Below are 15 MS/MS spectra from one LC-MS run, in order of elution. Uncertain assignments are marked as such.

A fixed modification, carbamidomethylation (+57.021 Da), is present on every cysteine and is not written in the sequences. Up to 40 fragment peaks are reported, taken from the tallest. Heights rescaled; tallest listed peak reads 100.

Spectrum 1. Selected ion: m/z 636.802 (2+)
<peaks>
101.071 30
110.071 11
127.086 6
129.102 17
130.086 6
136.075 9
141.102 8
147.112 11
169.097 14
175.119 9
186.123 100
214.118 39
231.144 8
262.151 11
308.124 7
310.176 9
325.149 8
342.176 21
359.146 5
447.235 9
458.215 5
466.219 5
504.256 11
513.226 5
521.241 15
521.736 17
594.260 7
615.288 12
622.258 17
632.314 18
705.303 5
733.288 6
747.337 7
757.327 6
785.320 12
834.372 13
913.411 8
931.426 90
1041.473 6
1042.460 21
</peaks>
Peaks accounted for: 186.12 [a2], 931.43 [y8], 214.12 [b2], 101.07 [Imm-Q], 1042.46 [y9-17], 342.18 [b3], 632.31 [y5], 129.10 [y1-18], 521.74 [y9-17^2], 622.26 [internal PSDQGH], 521.24 [y9-18^2], 834.37 [y7], 615.29 [y5-17], 110.07 [Imm-H], 147.11 [y1], 504.26 [y4], 136.08 [Imm-Y], 310.18 [y2], 447.24 [y3], 325.15 [b3-17], 913.41 [y8-18], 747.34 [y6], 1041.47 [y9-18], 130.09 [y1-17], 466.22 [y8^2]
Best candidate: NVQPSDQGHYK
Match confidence: secure, 99%

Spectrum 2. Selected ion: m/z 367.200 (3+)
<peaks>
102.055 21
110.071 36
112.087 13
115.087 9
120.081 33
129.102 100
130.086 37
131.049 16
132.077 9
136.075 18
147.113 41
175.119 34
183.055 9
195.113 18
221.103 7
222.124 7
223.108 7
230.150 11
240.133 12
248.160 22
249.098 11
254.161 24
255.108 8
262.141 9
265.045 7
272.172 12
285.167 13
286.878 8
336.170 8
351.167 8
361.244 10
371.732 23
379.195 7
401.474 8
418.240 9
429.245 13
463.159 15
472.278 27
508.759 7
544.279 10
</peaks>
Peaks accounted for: 129.10 [y1-18], 147.11 [y1], 130.09 [y1-17], 472.28 [y4-17], 371.73 [y6^2], 248.16 [y2], 112.09 [Imm-R-17], 429.25 [y7^2], 285.17 [y5-17^2], 230.15 [y2-18], 361.24 [y3]
Best candidate: NQDRPQLTK
Match confidence: secure, 99%

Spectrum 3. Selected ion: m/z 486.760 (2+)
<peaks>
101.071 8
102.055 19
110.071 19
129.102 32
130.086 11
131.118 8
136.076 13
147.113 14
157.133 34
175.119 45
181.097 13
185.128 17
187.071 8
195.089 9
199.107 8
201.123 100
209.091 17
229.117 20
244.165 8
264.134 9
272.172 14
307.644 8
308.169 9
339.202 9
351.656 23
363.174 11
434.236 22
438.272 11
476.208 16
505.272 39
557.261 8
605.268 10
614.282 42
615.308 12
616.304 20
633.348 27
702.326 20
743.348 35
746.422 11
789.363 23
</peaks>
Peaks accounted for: 175.12 [y1], 505.27 [y5], 434.24 [y4], 616.30 [y6-17], 102.06 [a1], 209.09 [b2-18], 746.42 [y7], 339.20 [internal PIQ], 308.17 [y6-18^2], 199.11 [a2], 101.07 [Imm-Q]
Best candidate: EPIQASTAR
Match confidence: secure, 99%

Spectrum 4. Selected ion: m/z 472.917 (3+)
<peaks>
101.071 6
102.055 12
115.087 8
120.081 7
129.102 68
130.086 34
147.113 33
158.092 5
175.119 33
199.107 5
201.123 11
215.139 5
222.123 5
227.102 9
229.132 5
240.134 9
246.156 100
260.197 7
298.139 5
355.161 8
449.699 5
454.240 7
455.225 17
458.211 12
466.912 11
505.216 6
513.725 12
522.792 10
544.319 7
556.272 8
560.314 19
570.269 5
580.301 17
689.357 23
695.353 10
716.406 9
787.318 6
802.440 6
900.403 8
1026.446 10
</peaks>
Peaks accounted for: 129.10 [y1-18], 130.09 [y1-17], 147.11 [y1], 580.30 [y9^2], 513.73 [b8-18^2], 102.06 [a1], 466.91 [parent-18^3], 522.79 [y8^2], 1026.45 [b8-18], 240.13 [b2-18], 355.16 [b3-18], 260.20 [y2], 101.07 [Imm-Q], 570.27 [b9-18^2], 449.70 [b7-18^2]
Best candidate: EKDEREEQLIK
Match confidence: probable, 90%

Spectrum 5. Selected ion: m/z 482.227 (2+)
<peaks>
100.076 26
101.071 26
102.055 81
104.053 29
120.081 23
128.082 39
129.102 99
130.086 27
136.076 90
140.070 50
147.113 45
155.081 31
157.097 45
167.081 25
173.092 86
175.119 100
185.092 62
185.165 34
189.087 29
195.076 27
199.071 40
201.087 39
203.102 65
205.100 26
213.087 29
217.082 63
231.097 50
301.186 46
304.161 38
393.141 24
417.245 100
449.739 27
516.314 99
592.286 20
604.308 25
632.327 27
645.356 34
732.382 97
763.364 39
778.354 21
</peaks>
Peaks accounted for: 129.10 [y1-18], 173.09 [a2], 102.06 [Imm-E], 147.11 [y1], 201.09 [b2], 763.36 [y6], 104.05 [Imm-M], 632.33 [y5], 130.09 [y1-17], 101.07 [Imm-Q]
Best candidate: AEMDEQIK
Match confidence: probable, 90%

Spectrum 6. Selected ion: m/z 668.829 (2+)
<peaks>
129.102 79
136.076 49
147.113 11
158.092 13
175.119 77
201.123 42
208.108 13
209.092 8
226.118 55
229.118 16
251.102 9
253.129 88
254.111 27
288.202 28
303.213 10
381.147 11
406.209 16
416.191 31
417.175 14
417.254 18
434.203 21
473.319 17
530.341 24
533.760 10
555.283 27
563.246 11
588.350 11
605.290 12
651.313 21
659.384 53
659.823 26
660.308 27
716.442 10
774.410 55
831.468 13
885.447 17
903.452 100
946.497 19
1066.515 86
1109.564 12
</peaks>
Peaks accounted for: 175.12 [y1], 774.41 [y6], 659.38 [y5], 288.20 [y2], 660.31 [parent-17^2], 659.82 [parent-18^2], 417.25 [y3], 158.09 [y1-17], 563.25 [b4]
Best candidate: KHHCDLEELR
Match confidence: secure, 99%

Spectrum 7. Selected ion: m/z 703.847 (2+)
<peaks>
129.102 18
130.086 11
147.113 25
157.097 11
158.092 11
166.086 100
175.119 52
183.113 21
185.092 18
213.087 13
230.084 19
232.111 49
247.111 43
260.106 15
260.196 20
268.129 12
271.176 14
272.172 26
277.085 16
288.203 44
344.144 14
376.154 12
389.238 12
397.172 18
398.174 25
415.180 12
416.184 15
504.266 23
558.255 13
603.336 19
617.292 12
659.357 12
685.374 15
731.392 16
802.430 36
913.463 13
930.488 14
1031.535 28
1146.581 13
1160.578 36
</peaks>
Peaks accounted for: 247.11 [b2], 802.43 [y7], 1160.58 [y10], 1031.54 [y9], 147.11 [y1], 504.27 [y4], 183.11 [b2-64], 260.20 [y2], 603.34 [y5], 129.10 [y1-18], 731.39 [y6], 344.14 [internal VDE], 930.49 [y8], 913.46 [y8-17], 376.15 [b3], 389.24 [y3], 130.09 [y1-17]
Best candidate: VM[Oxidation]ETQAQVDELK
Match confidence: secure, 99%

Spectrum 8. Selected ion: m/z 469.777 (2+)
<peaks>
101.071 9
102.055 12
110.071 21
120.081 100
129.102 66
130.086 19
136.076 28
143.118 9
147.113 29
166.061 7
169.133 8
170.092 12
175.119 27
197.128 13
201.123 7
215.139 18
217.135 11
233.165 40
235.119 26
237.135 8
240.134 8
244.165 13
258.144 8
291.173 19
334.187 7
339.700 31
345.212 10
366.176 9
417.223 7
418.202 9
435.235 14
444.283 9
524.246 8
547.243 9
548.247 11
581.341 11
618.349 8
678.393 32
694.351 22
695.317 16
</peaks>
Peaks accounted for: 120.08 [Imm-F], 129.10 [y1-18], 233.17 [a2], 678.39 [y6], 339.70 [y6^2], 147.11 [y1], 235.12 [internal PH], 110.07 [Imm-H], 130.09 [y1-17], 291.17 [y5^2], 435.24 [internal PHVT], 244.17 [y2], 581.34 [y5], 345.21 [y3], 444.28 [y4], 237.14 [internal HV], 201.12 [internal VT], 334.19 [internal PHV]
Best candidate: LFPHVTPK
Match confidence: probable, 90%

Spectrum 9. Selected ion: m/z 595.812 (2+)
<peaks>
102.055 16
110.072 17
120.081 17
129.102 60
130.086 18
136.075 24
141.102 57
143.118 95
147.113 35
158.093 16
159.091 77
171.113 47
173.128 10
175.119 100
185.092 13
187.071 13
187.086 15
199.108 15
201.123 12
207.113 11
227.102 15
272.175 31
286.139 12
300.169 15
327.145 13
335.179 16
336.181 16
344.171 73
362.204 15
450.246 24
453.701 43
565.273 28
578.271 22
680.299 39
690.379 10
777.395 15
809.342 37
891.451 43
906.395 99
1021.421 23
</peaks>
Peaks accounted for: 159.09 [Imm-W], 129.10 [y1-18], 891.45 [y8], 147.11 [y1], 272.18 [a2], 130.09 [y1-17], 362.20 [y3], 777.40 [y7], 300.17 [b2], 690.38 [y6]
Best candidate: IWNSSLQTNK
Match confidence: secure, 99%
Likely also present: AVDPEDDFQR/2 at m/z 596.27, with 171.11 [b2], 175.12 [y1], 286.14 [b3], 450.25 [y3], 565.27 [y4], 680.30 [y5], 809.34 [y6], 906.40 [y7], 1021.42 [y8]

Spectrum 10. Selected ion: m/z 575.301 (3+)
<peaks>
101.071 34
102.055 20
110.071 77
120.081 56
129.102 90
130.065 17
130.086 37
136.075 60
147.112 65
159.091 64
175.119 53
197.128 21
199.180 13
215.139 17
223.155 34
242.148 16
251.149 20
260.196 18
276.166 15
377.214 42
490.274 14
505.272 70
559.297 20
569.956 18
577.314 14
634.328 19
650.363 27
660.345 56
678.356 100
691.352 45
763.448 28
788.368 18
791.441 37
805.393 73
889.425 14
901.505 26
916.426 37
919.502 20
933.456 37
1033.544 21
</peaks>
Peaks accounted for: 678.36 [b6], 805.39 [y6], 505.27 [y4], 159.09 [Imm-W], 120.08 [b2-17^2], 660.35 [b6-18], 175.12 [y1], 691.35 [y5], 377.21 [y3], 916.43 [y7-17], 933.46 [y7], 791.44 [b7], 101.07 [Imm-Q], 763.45 [a7], 650.36 [a6], 1033.54 [b9], 197.13 [internal TL-18], 559.30 [b5-18], 919.50 [b8], 788.37 [y6-17], 215.14 [internal TL], 242.15 [internal LQ], 276.17 [y2], 577.31 [b5], 490.27 [b4]
Best candidate: RVFSSTLQNWQTTR
Match confidence: secure, 99%

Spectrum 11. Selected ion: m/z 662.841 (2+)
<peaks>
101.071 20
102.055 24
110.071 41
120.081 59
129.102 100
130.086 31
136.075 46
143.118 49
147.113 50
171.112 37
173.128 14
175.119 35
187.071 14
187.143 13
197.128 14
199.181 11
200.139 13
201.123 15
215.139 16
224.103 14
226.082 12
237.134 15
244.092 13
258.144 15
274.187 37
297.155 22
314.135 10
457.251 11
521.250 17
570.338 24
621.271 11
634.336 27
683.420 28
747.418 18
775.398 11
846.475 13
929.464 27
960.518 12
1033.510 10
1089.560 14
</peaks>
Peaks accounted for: 129.10 [y1-18], 147.11 [y1], 136.08 [Imm-Y], 130.09 [y1-17], 102.06 [Imm-E], 258.14 [y2-18], 621.27 [y5], 1033.51 [y8]
Best candidate: KYWLISEEEK
Match confidence: probable, 85%

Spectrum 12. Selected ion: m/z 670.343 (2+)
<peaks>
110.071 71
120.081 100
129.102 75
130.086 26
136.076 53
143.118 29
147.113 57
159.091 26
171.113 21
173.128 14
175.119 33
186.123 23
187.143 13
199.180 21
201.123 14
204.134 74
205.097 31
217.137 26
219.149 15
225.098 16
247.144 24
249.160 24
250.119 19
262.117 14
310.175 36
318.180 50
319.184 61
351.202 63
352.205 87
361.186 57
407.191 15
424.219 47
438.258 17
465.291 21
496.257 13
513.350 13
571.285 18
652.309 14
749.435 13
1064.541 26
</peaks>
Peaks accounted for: 129.10 [y1-18], 204.13 [y2], 147.11 [y1], 130.09 [y1-17], 217.14 [a2], 159.09 [Imm-W], 186.12 [y2-18]
Best candidate: MILSTISWM[Oxidation]GGK
Match confidence: outside chance, 35%
Other contenders: M[Oxidation]ILSTISWMGGK, outside chance, 20%; TLHPDLGTDKDK, outside chance, 5%

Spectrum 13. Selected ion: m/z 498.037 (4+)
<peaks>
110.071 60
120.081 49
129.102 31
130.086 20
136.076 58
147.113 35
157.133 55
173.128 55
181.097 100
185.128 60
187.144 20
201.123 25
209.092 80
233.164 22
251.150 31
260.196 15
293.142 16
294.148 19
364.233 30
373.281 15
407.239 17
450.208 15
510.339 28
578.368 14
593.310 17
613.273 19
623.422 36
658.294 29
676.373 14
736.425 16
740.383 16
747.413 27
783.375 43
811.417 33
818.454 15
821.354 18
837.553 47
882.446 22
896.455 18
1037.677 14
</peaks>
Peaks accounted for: 209.09 [b2-18], 110.07 [Imm-H], 136.08 [Imm-Y], 837.55 [y7], 623.42 [y5], 147.11 [y1], 129.10 [y1-18], 364.23 [internal LLH], 658.29 [b6-18], 510.34 [y4], 130.09 [y1-17], 187.14 [y3^2], 613.27 [internal PSHQY], 821.35 [b7-18], 450.21 [internal PSHQ], 260.20 [y2], 373.28 [y3], 1037.68 [y9]
Best candidate: EPPSHQYLSLTLLHLLK
Match confidence: probable, 90%

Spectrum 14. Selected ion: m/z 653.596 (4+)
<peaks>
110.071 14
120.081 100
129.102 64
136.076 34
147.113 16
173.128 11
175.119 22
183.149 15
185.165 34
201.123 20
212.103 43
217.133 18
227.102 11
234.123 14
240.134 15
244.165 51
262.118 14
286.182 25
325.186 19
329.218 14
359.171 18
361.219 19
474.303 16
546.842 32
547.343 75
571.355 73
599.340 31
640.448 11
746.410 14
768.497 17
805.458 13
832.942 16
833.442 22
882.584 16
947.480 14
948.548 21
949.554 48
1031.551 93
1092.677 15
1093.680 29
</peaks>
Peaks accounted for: 120.08 [Imm-F], 1031.55 [y9], 571.36 [y5], 212.10 [internal NP], 136.08 [Imm-Y], 599.34 [b5], 286.18 [y5^2], 175.12 [y1], 833.44 [b7], 201.12 [internal IS], 361.22 [y3], 359.17 [internal NPF], 474.30 [y4], 832.94 [y14^2], 329.22 [a3], 746.41 [b6], 947.48 [b8], 234.12 [internal FN-28], 262.12 [internal FN], 805.46 [y7], 227.10 [b2-17], 173.13 [internal IS-28]
Best candidate: KDLELFSNPFNFKPEYAPISVR
Match confidence: probable, 90%

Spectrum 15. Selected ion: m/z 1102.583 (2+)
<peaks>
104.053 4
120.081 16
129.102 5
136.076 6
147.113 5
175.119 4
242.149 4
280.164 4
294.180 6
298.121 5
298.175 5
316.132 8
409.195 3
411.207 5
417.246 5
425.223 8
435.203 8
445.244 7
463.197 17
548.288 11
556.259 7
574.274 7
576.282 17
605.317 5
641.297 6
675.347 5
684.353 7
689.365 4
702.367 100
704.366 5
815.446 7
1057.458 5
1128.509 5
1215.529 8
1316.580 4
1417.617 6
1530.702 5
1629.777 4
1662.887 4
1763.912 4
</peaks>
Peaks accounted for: 702.37 [y6], 576.28 [b5], 120.08 [Imm-F], 548.29 [a5], 425.22 [internal PPVM], 316.13 [b3], 815.45 [y7], 556.26 [internal PPVMM], 445.24 [internal PSLF], 294.18 [internal PPV], 147.11 [y1], 298.12 [b3-18], 605.32 [y5], 411.21 [b4-18], 298.18 [internal PSL], 129.10 [y1-18], 280.16 [internal PSL-18], 242.15 [internal QL], 689.37 [b6], 104.05 [Imm-M], 409.20 [y3]
Best candidate: MPSLFISGLSDQLIPPVMMK
Match confidence: probable, 90%

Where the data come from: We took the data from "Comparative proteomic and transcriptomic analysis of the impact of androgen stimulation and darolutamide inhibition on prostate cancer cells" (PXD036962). The sample was sourced from Homo sapiens. Sample conditions: strain: VCaP; material: prostate cancer cell line. Proteolysis was carried out with trypsin. These are HCD spectra acquired on Q Exactive Plus.